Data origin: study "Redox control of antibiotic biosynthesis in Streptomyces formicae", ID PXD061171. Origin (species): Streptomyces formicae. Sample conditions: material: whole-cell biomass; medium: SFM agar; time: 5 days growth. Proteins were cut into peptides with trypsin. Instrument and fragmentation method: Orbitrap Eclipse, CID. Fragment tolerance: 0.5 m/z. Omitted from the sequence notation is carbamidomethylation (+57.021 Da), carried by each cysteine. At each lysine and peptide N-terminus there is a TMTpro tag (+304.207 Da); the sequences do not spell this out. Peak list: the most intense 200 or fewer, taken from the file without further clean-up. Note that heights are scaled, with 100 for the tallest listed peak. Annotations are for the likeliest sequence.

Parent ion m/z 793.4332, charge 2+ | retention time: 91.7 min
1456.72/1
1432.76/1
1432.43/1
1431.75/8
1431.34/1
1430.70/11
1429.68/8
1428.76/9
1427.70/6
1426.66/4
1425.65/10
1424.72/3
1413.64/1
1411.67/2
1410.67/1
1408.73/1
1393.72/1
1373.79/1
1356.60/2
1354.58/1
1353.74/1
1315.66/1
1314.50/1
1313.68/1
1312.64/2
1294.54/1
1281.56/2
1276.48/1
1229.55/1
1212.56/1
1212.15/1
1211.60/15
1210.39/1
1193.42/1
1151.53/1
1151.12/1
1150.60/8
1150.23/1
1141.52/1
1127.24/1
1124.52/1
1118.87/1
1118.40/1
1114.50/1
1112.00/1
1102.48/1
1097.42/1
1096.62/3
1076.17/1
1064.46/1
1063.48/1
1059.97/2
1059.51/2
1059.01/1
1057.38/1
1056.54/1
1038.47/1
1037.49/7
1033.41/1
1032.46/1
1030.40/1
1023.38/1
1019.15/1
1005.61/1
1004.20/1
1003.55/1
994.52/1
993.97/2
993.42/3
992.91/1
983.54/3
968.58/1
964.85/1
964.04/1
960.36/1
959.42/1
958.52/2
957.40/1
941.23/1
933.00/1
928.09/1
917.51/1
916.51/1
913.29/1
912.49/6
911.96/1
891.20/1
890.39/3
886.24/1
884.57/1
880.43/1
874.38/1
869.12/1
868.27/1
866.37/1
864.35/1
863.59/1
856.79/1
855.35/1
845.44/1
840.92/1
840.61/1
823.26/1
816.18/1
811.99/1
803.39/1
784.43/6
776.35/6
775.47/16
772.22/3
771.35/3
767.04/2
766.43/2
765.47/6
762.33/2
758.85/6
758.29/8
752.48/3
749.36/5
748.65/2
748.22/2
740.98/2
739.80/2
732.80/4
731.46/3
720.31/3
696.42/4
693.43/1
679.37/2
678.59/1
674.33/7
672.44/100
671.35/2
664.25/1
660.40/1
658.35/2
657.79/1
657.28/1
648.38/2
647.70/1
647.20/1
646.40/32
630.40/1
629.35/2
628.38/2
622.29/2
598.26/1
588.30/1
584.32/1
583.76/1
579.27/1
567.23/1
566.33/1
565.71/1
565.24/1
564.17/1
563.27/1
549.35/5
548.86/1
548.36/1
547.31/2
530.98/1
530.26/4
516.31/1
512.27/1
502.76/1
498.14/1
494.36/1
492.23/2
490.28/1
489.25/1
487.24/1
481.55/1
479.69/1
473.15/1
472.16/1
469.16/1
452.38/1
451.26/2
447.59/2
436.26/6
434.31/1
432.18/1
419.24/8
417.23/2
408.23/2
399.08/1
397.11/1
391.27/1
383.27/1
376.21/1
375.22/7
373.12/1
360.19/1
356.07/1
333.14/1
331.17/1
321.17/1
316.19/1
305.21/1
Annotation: 375.22 -> y3 +TVR, 674.33 -> y6 +ALD, 890.39 -> y8 +SE, 1037.49 -> y9 +F, 1150.60 -> y10 +L, 436.26 -> b1 +M, 549.35 -> b2 +L, 696.42 -> b3 +F, 912.49 -> b5 +SE, 983.54 -> b6 +A, 1096.62 -> b7 +L, 1211.60 -> b8 +D, 765.47 -> b4-H2O, 784.43 -> p-H2O 2+, 376.21 -> y3 isotope, 891.20 -> y8 isotope, 913.29 -> b5 isotope, 1038.47 -> y9 isotope
Sequences that fit:
1. MLFSEALDTVR: 99%
PTMs: only the fixed ones | Chemical formula: C64[13C]7H117N15[15N]2O21S | Calculated mass: 1584.8506 Da | Cleavages seen: 7 of 10 | Precursor neutral mass: 1584.852 Da